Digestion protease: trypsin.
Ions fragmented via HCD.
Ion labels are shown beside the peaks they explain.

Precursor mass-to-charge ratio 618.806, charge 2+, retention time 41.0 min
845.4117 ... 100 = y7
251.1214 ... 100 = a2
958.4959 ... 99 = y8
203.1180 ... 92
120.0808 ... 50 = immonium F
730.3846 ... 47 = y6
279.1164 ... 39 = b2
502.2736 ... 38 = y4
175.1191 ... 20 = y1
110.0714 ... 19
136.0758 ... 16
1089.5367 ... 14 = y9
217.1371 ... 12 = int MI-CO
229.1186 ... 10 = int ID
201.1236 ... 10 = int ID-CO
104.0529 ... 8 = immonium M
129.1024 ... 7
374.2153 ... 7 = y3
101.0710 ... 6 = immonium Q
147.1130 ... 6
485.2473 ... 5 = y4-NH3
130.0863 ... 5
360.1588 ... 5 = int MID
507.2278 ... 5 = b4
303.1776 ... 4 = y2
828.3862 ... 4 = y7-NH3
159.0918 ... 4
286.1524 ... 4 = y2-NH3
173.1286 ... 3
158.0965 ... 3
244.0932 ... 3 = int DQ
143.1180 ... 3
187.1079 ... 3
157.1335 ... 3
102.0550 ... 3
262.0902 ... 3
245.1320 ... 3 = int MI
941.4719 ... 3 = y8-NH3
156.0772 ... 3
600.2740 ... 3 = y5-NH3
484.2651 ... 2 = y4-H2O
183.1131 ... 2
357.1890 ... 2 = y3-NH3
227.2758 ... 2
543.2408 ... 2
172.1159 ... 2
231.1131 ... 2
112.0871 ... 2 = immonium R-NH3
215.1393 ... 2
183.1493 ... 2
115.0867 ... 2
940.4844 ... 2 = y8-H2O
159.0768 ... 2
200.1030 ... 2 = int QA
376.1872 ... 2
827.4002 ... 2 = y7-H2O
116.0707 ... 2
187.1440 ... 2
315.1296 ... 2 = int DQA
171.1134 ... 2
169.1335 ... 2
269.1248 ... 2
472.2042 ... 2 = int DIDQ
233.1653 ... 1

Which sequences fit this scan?
1. FMIDIDQAQR [99%]

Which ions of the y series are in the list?
y1, y2, y3, y4, y6, y7, y8 and y9.